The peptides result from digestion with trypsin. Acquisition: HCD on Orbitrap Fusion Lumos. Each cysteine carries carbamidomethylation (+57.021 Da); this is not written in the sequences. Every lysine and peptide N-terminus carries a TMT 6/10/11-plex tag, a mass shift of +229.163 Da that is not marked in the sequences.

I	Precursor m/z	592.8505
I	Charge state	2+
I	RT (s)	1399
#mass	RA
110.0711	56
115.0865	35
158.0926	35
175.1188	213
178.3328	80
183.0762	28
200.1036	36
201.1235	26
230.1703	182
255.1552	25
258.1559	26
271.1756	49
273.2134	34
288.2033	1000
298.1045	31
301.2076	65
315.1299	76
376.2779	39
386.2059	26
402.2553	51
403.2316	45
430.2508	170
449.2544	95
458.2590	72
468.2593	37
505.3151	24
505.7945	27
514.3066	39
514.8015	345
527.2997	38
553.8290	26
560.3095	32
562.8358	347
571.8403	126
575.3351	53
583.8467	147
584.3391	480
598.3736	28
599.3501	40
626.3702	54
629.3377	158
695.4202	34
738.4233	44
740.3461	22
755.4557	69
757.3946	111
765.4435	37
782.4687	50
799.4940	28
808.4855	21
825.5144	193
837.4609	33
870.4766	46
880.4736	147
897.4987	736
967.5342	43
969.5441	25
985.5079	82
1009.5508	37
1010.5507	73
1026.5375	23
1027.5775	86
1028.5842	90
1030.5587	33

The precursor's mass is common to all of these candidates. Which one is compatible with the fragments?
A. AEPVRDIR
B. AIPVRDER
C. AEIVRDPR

A - AEPVRDIR. Count of matched b and y ions: 12 for A, 4 for B and 5 for C.

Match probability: 99%
Ion assignments: 288.2033 (y2), 897.4987 (b6), 584.3391 (prec-NH3(2+)), 175.1188 (y1), 230.1703 (whole tag), 430.2508 (b2), 583.8467 (prec-H2O(2+)), 880.4736 (b6-NH3), 449.2544 (b6(2+)), 755.4557 (y6), 301.2076 (b1), 626.3702 (b4), 402.2553 (a2), 782.4687 (b5), 271.1756 (y2-NH3), 403.2316 (y3), 738.4233 (y6-NH3), 527.2997 (b3), 765.4435 (b5-NH3), 468.2593 (int(PVRD)), 158.0926 (y1-NH3), 273.2134 (a1), 598.3736 (a4), 505.7945 (b7(2+)), 386.2059 (y3-NH3)